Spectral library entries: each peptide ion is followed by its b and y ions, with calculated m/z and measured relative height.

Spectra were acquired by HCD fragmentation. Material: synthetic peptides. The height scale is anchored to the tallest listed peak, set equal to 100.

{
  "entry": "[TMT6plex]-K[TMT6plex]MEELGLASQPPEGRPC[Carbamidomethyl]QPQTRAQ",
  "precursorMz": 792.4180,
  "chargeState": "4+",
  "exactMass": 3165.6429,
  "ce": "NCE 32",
  "mz": [147.076, 218.114, 294.218, 359.738, 424.259, 488.781, 508.916, 541.267, 543.261, 545.323, 573.833, 587.428, 630.375, 649.823, 665.894, 694.719, 709.410, 714.344, 762.870, 773.439, 780.413, 811.397, 823.099, 847.511, 875.426, 918.942, 935.013, 954.461, 976.554, 1011.003, 1039.513, 1085.516, 1089.638, 1096.055, 1146.659, 1160.577, 1259.743, 1330.781, 1417.812, 1545.871],
  "rel_int": [7, 3, 4, 3, 14, 29, 2, 21, 3, 22, 40, 2, 42, 32, 47, 14, 27, 1, 19, 48, 3, 100, 3, 2, 9, 26, 2, 21, 2, 6, 16, 8, 2, 7, 3, 3, 3, 2, 1, 2],
  "ion": ["y1", "y2", "b1²⁺", "b2²⁺", "b3²⁺", "b4²⁺", "y13³⁺", "y14³⁺", "y9²⁺", "b5²⁺", "b6²⁺", "b1", "b7²⁺", "y11²⁺", "b8²⁺", "b15³⁺", "b9²⁺", "y12²⁺", "y13²⁺", "b10²⁺", "b17³⁺", "y14²⁺", "b18³⁺", "b3", "y15²⁺", "y16²⁺", "b13²⁺", "y17²⁺", "b4", "y18²⁺", "y19²⁺", "y9", "b5", "y20²⁺", "b6", "y21²⁺", "b7", "b8", "b9", "b10"]
}

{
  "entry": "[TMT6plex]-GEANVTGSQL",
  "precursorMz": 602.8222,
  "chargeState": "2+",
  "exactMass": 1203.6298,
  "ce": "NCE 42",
  "mz": [132.102, 260.160, 287.192, 416.234, 487.271, 601.314, 700.383, 801.430, 858.452, 945.484],
  "rel_int": [5, 2, 3, 16, 20, 100, 25, 9, 6, 2],
  "ion": ["y1", "y2", "b1", "b2", "b3", "b4", "b5", "b6", "b7", "b8"]
}

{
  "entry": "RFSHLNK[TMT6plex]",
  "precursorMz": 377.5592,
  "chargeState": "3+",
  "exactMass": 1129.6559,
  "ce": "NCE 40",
  "mz": [264.638, 304.177, 376.276, 391.209, 490.319, 528.268, 603.403],
  "rel_int": [16, 35, 68, 100, 96, 74, 18],
  "ion": ["b4²⁺", "b2", "y1", "b3", "y2", "b4", "y3"]
}

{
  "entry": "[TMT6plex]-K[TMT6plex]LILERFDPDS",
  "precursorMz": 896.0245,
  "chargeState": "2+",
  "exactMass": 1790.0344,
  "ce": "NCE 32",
  "mz": [318.130, 528.365, 587.428, 606.416, 679.950, 700.512, 736.326, 737.463, 813.596, 843.503, 1055.723, 1204.621],
  "rel_int": [2, 2, 3, 4, 1, 2, 2, 100, 2, 23, 2, 1],
  "ion": ["y3", "b5²⁺", "b1", "b6²⁺", "b7²⁺", "b2", "y6", "b8²⁺", "b3", "b10²⁺", "b5", "y10"]
}

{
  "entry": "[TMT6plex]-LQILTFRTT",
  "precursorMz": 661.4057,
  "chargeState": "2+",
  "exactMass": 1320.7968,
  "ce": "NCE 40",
  "mz": [120.066, 221.113, 343.254, 377.214, 471.313, 524.283, 551.353, 584.397, 601.877, 625.330, 697.481, 738.414, 798.529, 851.499, 945.597, 979.557, 1101.698],
  "rel_int": [8, 8, 73, 8, 100, 11, 25, 75, 6, 9, 57, 13, 35, 14, 10, 23, 3],
  "ion": ["y1", "y2", "b1", "y3", "b2", "y4", "b7²⁺", "b3", "b8²⁺", "y5", "b4", "y6", "b5", "y7", "b6", "y8", "b7"]
}

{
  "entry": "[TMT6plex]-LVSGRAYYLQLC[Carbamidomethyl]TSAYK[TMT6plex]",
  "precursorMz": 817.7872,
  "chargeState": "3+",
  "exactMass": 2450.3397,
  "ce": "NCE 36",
  "mz": [343.254, 376.276, 442.323, 539.339, 610.376, 626.866, 690.896, 697.408, 747.438, 798.456, 827.453, 877.977, 921.493, 957.011, 958.487, 1005.519, 1055.054, 1071.571, 1199.629, 1475.777],
  "rel_int": [31, 100, 15, 31, 23, 15, 54, 38, 15, 38, 15, 8, 8, 8, 38, 15, 23, 23, 8, 8],
  "ion": ["b1", "y1", "b2", "y2", "y3", "b9²⁺", "b10²⁺", "y4", "b11²⁺", "y5", "b12²⁺", "b13²⁺", "b14²⁺", "b15²⁺", "y6", "y15²⁺", "y16²⁺", "y7", "y8", "y10"]
}